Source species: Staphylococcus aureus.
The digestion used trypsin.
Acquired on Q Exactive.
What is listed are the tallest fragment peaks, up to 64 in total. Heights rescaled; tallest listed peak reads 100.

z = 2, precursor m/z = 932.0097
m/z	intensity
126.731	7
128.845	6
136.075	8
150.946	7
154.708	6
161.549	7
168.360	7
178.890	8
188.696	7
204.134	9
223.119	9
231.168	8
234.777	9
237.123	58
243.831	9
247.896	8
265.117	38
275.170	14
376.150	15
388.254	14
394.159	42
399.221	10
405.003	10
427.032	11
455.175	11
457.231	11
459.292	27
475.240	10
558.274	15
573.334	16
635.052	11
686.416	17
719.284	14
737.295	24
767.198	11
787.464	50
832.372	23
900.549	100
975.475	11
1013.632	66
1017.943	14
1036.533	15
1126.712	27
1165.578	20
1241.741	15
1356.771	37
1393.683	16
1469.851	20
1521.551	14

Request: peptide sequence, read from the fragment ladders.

Charge 2+ and m/z 932.0097 put the neutral mass of the precursor at 1862.005 Da.

The y series goes from the C-terminus, and its starting value is water plus a proton (19.018):
y2 204.134: +185.116 = a mass that would fit G + K
y3 275.170: +71.036 = A
y4 388.254: +113.084 = L/I
y5 459.292: +71.038 = A
y6 573.334: +114.042 = N
y7 686.416: +113.082 = L/I
y8 787.464: +101.048 = T
y9 900.549: +113.085 = L/I
y10 1013.632: +113.083 = L/I
y11 1126.712: +113.080 = L/I
y12 1241.741: +115.029 = D
y13 1356.771: +115.030 = D
y14 1469.851: +113.080 = L/I
From the final y ion to the full peptide (MH+): 393.16 = a gap (residues unknown)

b series, reading in from the N-terminus, initial value a proton (1.007):
b2 265.117: +264.110 = a mass that would fit T + Y
b3 394.159: +129.042 = E
b ion 737.295: +343.136 = a gap (residues unknown)

Putting the steps together: [264.110 Da]ELDDLLLTLNALA[185.116 Da]. This is not a full sequence. Read L as L or I.

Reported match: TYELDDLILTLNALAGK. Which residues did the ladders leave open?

264.110: TY, 264.111 by calculation
185.116: GK, 185.116 by calculation
The peptide's calculated mass is 1862.004 Da.

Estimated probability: 0.99
Fragment ions: 136.08 is Y immonium, 204.13 is y2, 237.12 is a2, 265.12 is b2, 275.17 is y3, 376.15 is b3-H2O, 388.25 is y4, 394.16 is b3, 457.23 is int LDDL, 459.29 is y5, 573.33 is y6, 686.42 is y7, 719.28 is b6-H2O, 737.30 is b6, 787.46 is y8, 832.37 is b7-H2O, 900.55 is y9, 1013.63 is y10, 1126.71 is y11, 1241.74 is y12, 1356.77 is y13, 1469.85 is y14